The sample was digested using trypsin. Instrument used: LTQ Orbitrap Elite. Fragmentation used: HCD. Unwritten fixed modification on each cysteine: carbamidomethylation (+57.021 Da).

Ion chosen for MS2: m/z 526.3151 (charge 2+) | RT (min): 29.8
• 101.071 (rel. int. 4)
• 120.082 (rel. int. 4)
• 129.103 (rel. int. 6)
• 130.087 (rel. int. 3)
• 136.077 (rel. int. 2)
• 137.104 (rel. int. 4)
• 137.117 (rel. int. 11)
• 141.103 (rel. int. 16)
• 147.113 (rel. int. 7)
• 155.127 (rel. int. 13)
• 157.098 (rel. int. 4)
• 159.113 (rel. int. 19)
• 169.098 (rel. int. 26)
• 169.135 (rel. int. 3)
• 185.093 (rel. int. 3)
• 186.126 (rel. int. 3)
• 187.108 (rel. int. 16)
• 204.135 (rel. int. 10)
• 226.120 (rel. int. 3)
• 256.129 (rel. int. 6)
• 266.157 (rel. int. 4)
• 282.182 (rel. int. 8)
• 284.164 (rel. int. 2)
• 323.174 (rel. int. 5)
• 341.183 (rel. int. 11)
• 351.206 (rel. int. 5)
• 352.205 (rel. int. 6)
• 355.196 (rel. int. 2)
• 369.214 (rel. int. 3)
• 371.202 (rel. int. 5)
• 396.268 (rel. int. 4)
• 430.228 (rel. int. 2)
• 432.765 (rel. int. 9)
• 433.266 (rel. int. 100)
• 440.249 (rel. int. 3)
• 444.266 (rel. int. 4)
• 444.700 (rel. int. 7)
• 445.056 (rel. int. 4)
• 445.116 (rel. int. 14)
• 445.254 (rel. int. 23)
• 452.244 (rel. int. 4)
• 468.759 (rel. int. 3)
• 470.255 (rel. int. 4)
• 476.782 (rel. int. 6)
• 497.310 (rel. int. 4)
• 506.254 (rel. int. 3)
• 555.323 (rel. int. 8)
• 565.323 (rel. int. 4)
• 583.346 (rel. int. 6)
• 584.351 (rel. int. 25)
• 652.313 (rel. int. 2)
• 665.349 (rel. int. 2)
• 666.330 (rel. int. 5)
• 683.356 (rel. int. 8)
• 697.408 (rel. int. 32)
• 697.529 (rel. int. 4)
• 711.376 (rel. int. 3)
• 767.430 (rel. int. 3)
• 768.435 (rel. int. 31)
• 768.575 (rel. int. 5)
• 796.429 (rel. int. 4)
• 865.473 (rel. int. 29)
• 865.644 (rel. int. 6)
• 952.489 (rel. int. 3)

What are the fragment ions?
101.071 (Imm-Q), 137.117 (y_1-H2O), 155.127 (y_1), 157.098 (int SP-CO), 159.113 (a_2), 169.098 (b_2-H2O), 185.093 (int SP), 187.108 (b_2), 256.129 (int SPA), 266.157 (b_3-H2O), 282.182 (int PAI), 284.164 (b_3), 355.196 (b_4), 369.214 (int SPAI), 396.268 (y_3), 430.228 (int STLQ), 433.266 (y_8 2+), 470.255 (int PAIST), 476.782 (y_9 2+), 497.310 (y_4), 555.323 (b_6), 583.346 (int PAISTL), 584.351 (y_5)

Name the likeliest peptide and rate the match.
{"VSPAISTLQK[Label:13C(6)15N(2)]": "99%"}

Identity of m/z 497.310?
The peak at m/z 497.310 is y_4: the last 4 residues (TLQK), charge 1+.

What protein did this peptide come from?
HTH-type transcriptional regulator PuuR (puuR, P0A9U6), residues 45 to 54.

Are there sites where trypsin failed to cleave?
No, none.

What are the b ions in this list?
b2, b3, b4 and b6.